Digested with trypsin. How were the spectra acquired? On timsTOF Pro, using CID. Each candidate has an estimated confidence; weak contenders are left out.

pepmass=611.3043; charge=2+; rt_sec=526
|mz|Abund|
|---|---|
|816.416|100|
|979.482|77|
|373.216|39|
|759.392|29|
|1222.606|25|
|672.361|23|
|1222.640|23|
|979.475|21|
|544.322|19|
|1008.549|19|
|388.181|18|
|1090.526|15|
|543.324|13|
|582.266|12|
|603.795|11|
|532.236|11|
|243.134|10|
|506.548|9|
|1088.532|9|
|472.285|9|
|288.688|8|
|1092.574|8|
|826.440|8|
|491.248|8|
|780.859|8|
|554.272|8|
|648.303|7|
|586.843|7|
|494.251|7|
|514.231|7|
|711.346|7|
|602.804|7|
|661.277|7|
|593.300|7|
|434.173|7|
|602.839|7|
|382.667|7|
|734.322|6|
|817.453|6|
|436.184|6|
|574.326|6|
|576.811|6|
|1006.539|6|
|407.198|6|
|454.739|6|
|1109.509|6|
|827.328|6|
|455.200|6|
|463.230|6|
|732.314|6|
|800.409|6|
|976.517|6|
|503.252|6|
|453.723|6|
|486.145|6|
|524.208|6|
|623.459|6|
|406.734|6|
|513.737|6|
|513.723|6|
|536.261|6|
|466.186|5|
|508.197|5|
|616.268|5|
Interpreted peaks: 373.22 is y_3+, 472.29 is y_4+, 543.32 is y_5+, 672.36 is y_6+, 759.39 is y_7+, 816.42 is y_8+, 979.48 is y_9+, 1092.57 is y_10+, 243.13 is b_2+, 503.25 is b_9++, 388.18 is b_3-H2O+, 532.24 is b_5-H2O+, 661.28 is b_6-H2O+, 732.31 is b_7-H2O+, 494.25 is b_9-H2O++, 1088.53 is b_10-H2O+, 602.80 is parent-NH3++
ID: ELYGSEAVRTP - 99%
Modified residues: none
Elemental formula: C53H84N14O19
Theoretical neutral mass: 1220.6037 Da
Cleavages seen: 9 of 10
Observed mass: 1220.594 Da
Residues the ladder does not order: T10-P11